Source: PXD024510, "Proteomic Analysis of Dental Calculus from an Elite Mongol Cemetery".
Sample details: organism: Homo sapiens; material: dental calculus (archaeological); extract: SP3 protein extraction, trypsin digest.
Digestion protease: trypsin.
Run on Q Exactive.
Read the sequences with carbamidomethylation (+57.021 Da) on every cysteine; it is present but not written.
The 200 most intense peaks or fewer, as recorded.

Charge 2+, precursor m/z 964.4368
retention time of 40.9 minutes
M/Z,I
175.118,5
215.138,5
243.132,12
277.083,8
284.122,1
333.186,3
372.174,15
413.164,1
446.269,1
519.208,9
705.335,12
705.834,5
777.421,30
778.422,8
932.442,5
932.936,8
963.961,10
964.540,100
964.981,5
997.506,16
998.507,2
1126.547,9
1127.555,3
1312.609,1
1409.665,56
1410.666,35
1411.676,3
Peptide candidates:
1) LEEM(ox)PGEEGYPAYLASR | 80%
2) LEEM(ox)PGEEGYPAYLGTR | 10%
More than one peptide fits the precursor and some of the fragments.
Peaks accounted for (top candidate):
175.118	y1
333.186	y3
446.269	y4
777.421	y7
997.506	y9
1126.547	y10
1312.609	y12
1409.665	y13
705.335	y13^2
243.132	b2
372.174	b3
519.208	b4
215.138	a2
932.442	precursor-CH4SO^2
277.083	internal-EM(ox)
284.122	internal-PGE
413.164	internal-PGEE
705.834	y13^2 isotope
778.422	y7 isotope
932.936	precursor-CH4SO^2 isotope
998.507	y9 isotope
1127.555	y10 isotope
1410.666	y13 isotope
1411.676	y13 2nd isotope